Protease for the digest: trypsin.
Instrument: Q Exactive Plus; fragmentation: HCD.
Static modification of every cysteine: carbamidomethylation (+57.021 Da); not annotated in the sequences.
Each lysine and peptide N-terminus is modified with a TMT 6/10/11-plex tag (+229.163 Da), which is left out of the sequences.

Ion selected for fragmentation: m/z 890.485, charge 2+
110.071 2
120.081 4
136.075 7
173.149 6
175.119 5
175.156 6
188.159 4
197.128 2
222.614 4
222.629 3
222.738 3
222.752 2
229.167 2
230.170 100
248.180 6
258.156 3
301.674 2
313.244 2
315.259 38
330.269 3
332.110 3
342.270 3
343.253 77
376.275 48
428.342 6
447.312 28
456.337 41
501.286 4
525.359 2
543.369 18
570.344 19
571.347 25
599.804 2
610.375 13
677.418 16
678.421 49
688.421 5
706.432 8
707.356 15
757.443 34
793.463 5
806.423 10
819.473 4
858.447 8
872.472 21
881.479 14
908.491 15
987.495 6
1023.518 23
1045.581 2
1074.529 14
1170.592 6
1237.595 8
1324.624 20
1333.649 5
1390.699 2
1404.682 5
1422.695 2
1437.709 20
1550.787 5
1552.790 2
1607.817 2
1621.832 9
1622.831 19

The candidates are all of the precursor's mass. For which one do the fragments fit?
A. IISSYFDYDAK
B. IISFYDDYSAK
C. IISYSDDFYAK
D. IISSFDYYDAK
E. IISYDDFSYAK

The peptide is IISYSDDFYAK (C).

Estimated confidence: firm
Peak annotations: 376.28 is y1; 447.31 is y2; 610.38 is y3; 757.44 is y4; 872.47 is y5; 987.50 is y6; 1074.53 is y7; 1237.60 is y8; 1324.62 is y9; 1437.71 is y10; 343.25 is b1; 456.34 is b2; 543.37 is b3; 706.43 is b4; 793.46 is b5; 908.49 is b6; 1023.52 is b7; 1170.59 is b8; 1333.65 is b9; 1404.68 is b10; 525.36 is b3-H2O; 688.42 is b4-H2O; 315.26 is a1; 428.34 is a2; 881.48 is parent-H2O(2+); 120.08 is immonium F; 136.08 is immonium Y; 230.17 is cleaved tag